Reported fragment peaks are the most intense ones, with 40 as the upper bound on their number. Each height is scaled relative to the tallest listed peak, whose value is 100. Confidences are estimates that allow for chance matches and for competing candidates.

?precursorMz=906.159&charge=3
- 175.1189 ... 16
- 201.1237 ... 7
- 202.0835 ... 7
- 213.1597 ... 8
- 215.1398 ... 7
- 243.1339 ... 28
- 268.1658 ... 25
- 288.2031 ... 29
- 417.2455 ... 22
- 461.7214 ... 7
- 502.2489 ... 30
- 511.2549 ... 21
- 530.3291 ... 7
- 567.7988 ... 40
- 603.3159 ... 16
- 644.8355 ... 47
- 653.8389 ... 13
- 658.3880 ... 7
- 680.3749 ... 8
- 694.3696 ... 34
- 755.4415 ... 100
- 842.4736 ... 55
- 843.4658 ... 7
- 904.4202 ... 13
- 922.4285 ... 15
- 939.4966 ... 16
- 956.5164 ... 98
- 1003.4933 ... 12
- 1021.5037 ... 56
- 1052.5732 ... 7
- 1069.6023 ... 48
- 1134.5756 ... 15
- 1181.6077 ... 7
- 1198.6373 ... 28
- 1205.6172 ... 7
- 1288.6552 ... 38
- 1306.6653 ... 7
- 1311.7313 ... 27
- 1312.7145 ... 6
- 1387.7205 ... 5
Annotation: y1 = 175.1189, y2 = 288.2031, y3 = 417.2455, y4 = 530.3291, y6 = 658.3880, y7 = 755.4415, y8 = 842.4736, y9 = 956.5164, y10 = 1069.6023, y11 = 1198.6373, y12 = 1311.7313, b8 = 922.4285, b8++ = 461.7214, b9 = 1021.5037, b9++ = 511.2549, b10++ = 567.7988, b11 = 1205.6172, b11++ = 603.3159, b12 = 1306.6653, b12++ = 653.8389, y9-NH3 = 939.4966, y10-NH3 = 1052.5732, y11-NH3 = 1181.6077, b8-H2O = 904.4202, b9-H2O = 1003.4933, b9-H2O++ = 502.2489, b12-H2O = 1288.6552, b12-H2O++ = 644.8355, b13-H2O = 1387.7205, b13-H2O++ = 694.3696, int. TV = 201.1237, int. NS = 202.0835, int. VL = 213.1597, int. LE-CO = 215.1398, int. LE = 243.1339
Match: [Delta:H(2)C(2)]-KLDSM[Oxidation]GFTVLATVLELNSPGAIELR
Probability: 0.85
Calculated monoisotopic mass: 2715.4517 Da; Explained intensity: 94%; Organism: Homo sapiens

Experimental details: The material is from Homo sapiens. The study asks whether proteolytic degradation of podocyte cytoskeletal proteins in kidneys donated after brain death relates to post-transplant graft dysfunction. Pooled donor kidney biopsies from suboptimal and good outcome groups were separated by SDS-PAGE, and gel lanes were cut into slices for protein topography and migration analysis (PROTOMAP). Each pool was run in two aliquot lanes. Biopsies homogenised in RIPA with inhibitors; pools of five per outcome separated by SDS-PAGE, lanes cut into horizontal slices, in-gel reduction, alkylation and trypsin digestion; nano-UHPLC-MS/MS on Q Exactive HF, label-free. Conditions of this sample: run type: fraction series; material: kidney cortex biopsy, pooled; fraction: gel slice 15. Cleaved with trypsin. The mass spectrometer was Q Exactive HF.